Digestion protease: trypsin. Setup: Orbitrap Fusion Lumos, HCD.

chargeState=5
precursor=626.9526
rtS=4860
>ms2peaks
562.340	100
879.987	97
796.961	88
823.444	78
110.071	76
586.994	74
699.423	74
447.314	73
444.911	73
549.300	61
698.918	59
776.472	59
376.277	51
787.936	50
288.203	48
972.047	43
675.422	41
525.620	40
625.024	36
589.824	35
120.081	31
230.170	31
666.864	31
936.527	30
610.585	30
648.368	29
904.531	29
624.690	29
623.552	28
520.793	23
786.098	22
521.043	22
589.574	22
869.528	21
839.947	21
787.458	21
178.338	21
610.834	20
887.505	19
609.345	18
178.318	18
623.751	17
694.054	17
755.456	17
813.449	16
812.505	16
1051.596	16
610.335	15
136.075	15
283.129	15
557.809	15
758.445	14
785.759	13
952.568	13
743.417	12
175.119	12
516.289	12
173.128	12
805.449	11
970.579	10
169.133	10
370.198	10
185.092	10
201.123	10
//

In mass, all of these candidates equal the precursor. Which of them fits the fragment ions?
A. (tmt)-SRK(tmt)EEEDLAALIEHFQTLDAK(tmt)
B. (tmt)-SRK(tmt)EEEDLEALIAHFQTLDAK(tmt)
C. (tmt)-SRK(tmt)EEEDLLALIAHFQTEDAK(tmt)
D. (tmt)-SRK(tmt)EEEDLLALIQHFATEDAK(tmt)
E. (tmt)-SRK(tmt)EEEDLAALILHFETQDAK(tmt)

(tmt)-SRK(tmt)EEEDLEALIAHFQTLDAK(tmt), listed as B.

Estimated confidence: near certain, 99%
Peak assignments: 376.277 y1, 447.314 y2, 562.340 y3, 675.422 y4, 776.472 y5, 904.531 y6, 1051.596 y7, 609.345 b6++, 666.864 b7++, 444.911 b7+++, 525.620 b9+++, 823.444 b10++, 549.300 b10+++, 879.987 b11++, 586.994 b11+++, 936.527 b12++, 624.690 b12+++, 972.047 b13++, 648.368 b13+++, 694.054 b14+++, 785.759 b16+++, 887.505 y6-NH3, 623.552 prec-NH3^5, 110.071 imm. H, 120.081 imm. F, 230.170 whole tag, 623.751 prec-NH3^5 iso1, 625.024 b12+++ iso1, 786.098 b16+++ iso1